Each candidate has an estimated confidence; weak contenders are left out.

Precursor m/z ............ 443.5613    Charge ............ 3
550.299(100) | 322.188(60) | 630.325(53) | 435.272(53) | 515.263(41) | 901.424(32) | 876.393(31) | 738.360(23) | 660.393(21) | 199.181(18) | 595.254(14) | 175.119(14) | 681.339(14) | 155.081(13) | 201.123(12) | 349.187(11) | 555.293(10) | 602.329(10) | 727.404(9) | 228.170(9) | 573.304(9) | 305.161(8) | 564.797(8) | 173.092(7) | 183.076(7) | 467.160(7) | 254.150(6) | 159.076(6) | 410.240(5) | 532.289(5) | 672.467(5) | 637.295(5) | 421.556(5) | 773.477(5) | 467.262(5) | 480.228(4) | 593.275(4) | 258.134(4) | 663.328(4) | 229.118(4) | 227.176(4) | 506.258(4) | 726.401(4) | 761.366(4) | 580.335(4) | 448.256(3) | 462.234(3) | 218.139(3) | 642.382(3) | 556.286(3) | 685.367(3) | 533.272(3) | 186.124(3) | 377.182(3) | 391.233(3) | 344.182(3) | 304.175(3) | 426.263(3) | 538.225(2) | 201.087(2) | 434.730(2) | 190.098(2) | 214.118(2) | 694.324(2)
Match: EAVKYGMDIFR
P(correct): 0.99
Modified residues: none
Calculated mass: 1327.6595 Da
Intensity explained: 75%
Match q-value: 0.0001
Source protein: pyruvate carboxylase (TGME49_284190, S8F846)
Protein's organism: Toxoplasma gondii
Measured neutral mass: 1327.662 Da
Order not fixed by the main ion series: E1-A2
Assigned peaks: 173.092 [a2]; 175.119 [y1]; 183.076 [b2-H2O]; 201.087 [b2]; 201.123 [int(DI-CO)]; 218.139 [y3^2]; 228.170 [int(VK)]; 229.118 [int(DI)]; 304.175 [y2-H2O]; 305.161 [y2-NH3]; 322.188 [y2]; 349.187 [int(KYG)]; 391.233 [int(VKY)]; 410.240 [b4-H2O]; 435.272 [y3]; 448.256 [int(VKYG)]; 467.160 [int(YGMD)]; 480.228 [int(KYGM)]; 506.258 [y8-H2O^2]; 515.263 [y8^2]; 532.289 [y4-H2O]; 533.272 [y4-NH3]; 550.299 [y4]; 556.286 [y9-NH3^2]; 564.797 [y9^2]; 573.304 [b5-H2O]; 630.325 [b6-H2O]; 663.328 [y5-H2O]; 681.339 [y5]; 738.360 [y6]; 761.366 [b7-H2O]; 876.393 [b8-H2O]; 901.424 [y7]

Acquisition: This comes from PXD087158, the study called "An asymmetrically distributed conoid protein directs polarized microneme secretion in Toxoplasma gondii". The sample was taken from Toxoplasma gondii ME49. Proximity-labelling proteomics in Toxoplasma gondii to map protein neighbourhoods of the inner conoid. CF5-TurboID samples were compared with cytosolic TurboID controls, and N- and C-terminal ICAT TurboID fusions were compared with matching controls, with two to three biological replicates each. The sample: extract: streptavidin enrichment of biotinylated proteins, in-gel tryptic digest. Enzyme: trypsin.